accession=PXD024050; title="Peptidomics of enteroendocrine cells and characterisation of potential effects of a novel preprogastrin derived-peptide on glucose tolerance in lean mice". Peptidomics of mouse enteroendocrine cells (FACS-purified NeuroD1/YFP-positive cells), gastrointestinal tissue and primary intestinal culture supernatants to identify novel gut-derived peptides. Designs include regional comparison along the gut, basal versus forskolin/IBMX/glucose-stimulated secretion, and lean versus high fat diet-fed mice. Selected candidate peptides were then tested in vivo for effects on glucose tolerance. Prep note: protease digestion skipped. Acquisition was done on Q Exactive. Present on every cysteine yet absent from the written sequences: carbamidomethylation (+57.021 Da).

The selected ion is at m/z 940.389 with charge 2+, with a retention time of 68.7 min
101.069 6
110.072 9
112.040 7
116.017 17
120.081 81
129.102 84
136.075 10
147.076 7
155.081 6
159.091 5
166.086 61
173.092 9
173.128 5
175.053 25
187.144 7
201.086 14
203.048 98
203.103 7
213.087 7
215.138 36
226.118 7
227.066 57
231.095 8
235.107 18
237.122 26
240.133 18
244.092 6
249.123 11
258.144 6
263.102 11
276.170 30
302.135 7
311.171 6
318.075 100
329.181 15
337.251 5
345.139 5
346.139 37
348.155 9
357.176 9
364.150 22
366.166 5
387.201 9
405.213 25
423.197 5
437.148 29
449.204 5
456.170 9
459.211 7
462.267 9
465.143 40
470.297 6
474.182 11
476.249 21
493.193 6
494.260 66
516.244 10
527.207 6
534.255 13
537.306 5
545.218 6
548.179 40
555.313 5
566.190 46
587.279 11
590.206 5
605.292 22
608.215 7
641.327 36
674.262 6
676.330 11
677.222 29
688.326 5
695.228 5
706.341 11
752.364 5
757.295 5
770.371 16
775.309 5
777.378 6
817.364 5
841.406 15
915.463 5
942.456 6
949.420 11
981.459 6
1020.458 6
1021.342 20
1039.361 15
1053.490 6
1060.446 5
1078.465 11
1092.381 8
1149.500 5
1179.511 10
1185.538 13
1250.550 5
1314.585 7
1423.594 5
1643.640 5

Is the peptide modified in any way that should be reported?
Yes, list acetylation on the N-terminus.

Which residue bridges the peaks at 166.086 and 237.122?
It works out to 71.036, which fits alanine (A) (residue mass 71.037).

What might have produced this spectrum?
(+42.01)-CDFTEDQTAEFKEAF
Assignment confidence: 99%
Other candidates: nothing close

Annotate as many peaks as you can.
Q immonium 101.069, F immonium 120.081, int. TA-H2O 155.081, y1 166.086, int. TA 173.092, a1 175.053, int. AE 201.086, b1 203.048, int. TE-CO 203.103, int. TE-H2O 213.087, int. TE 231.095, int. DF-CO 235.107, y2 237.122, int. KE-H2O 240.133, int. DQ 244.092, int. FT 249.123, int. KE 258.144, int. DF 263.102, int. FK 276.170, int. TAE 302.135, int. KEA-H2O 311.171, b2 318.075, int. KEA 329.181, int. DQT 345.139, int. DFT-H2O 346.139, y3-H2O 348.155, int. DFT 364.150, y3 366.166, int. EFK-H2O 387.201, int. EFK 405.213, a3 437.148, int. TAEF 449.204, b3 465.143, int. TEDQ 474.182, y4-H2O 476.249, int. DFTE 493.193, y4 494.260, int. EFKE 534.255, b4-H2O 548.179, b4 566.190, y5 641.327, b5-H2O 677.222, b5 695.228, y6-H2O 752.364, y6 770.371, y7 841.406, y8 942.456, b8 1039.361, y9-NH3 1053.490, b9-H2O 1092.381, y10 1185.538, y11 1314.585, b13 1643.640